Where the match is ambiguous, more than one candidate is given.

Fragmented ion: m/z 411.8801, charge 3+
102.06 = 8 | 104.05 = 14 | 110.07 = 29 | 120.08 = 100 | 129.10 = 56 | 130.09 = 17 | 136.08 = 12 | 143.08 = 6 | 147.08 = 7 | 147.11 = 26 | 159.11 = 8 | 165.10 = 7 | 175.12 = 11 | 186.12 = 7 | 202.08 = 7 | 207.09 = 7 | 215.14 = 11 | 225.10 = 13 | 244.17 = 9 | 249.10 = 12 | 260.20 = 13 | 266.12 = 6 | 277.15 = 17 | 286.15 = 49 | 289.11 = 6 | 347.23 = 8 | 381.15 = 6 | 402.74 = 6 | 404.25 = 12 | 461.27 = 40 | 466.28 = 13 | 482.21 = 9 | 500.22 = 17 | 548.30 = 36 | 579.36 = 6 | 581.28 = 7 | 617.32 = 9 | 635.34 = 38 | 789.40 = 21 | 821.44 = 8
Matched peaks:
110.07 → immonium H
120.08 → immonium F
129.10 → y1-H2O
130.09 → y1-NH3
147.11 → y1
202.08 → internal SGG
207.09 → internal HS-H2O
225.10 → internal HS
260.20 → y2
266.12 → internal QH
289.11 → internal SSGG
347.23 → y3
404.25 → y4
461.27 → y5
482.21 → b4-H2O
500.22 → b4
548.30 → y6
581.28 → b5-H2O
617.32 → y7-H2O
635.34 → y7
821.44 → y9
Call: FQHSVSSGGSLK
Posterior probability: 99%
PTMs: none
Calculated monoisotopic mass: 1232.6149 Da
Precursor error: +2.8 ppm
Cleavages seen: 9 of 11
From protein: Uncharacterized protein LOC116293198 (LOC116293198, A0A6P8HV39)
Order taken from the database: F1-H3

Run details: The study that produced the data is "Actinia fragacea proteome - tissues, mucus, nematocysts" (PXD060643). The sample was sourced from Actinia fragacea. Experimental condition: extract: SDT buffer protein extract, trypsin digest. The protease here was trypsin. Note that the data were acquired on Q Exactive HF with HCD fragmentation.